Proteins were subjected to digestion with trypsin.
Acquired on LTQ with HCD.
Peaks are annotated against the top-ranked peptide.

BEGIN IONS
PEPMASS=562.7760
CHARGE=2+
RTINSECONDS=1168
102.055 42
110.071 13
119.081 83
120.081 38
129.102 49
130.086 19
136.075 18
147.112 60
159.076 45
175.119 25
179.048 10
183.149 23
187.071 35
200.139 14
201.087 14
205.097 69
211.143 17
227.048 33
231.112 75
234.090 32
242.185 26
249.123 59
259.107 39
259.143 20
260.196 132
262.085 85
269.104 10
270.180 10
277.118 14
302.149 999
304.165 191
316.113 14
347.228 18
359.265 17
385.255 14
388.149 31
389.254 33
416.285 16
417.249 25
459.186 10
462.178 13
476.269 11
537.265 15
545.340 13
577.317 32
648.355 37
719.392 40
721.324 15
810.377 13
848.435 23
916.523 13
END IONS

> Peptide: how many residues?
10 residues in total.

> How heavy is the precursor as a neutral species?
The value is 1123.537 Da, the product of (m/z − 1.00728) and 2.

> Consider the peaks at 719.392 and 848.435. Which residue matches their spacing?
A gap of 129.043 fits glutamate (E), residue mass 129.043.

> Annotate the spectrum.
102.055: a(1)+
120.081: immonium F
129.102: y(1)-H2O+
130.086: y(1)-NH3+
147.112: y(1)+
242.185: y(2)-H2O+
249.123: a(2)+
259.107: b(2)-H2O+
260.196: y(2)+
277.118: b(2)+
347.228: y(3)+
388.149: b(3)-H2O+
459.186: b(4)-H2O+
476.269: y(4)+
577.317: y(5)+
648.355: y(6)+
719.392: y(7)+
848.435: y(8)+

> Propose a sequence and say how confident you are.
EFEAATESLK (firm, 99%)

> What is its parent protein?
TSK-associating protein 1 (TSA1, F4ICX9), residues 307 to 316 (shared; other genes: 4).

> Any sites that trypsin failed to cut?
None were missed.

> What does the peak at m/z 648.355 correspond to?
mz=648.355; ion=y(6)+; description=the last 6 residues (ATESLK), charge 1+

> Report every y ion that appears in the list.
y1, y2, y3, y4, y5, y6, y7 and y8.